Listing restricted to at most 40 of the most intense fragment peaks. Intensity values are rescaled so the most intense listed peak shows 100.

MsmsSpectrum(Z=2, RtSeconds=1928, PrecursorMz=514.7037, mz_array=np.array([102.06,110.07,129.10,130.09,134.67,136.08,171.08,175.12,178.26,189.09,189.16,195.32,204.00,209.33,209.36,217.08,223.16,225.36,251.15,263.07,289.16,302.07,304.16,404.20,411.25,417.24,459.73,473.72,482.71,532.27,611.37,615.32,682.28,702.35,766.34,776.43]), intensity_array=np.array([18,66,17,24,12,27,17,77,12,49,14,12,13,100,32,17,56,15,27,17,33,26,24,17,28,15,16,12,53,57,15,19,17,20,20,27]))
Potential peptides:
1) M[Oxidation]DSM[Oxidation]DLER - 0.99
Molecular formula: C38H65N11O18S2
Theoretical neutral mass: 1027.3950 Da
Precursor error: -2.1 ppm
Cleavages seen: 5 of 7
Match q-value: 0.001
Peak labels: {"102.06": "imm(E)", "175.12": "y1", "263.07": "b2", "304.16": "y2", "417.24": "y3", "482.71": "precursor-CH4SO++", "532.27": "y4", "766.34": "y6"}

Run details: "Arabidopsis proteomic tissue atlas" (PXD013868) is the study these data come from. The sample was obtained from Arabidopsis thaliana. Sample conditions: strain: Columbia-0; genotype: wild type. Enzymatic digestion was performed using trypsin. Which instrument and fragmentation? Q Exactive HF and HCD.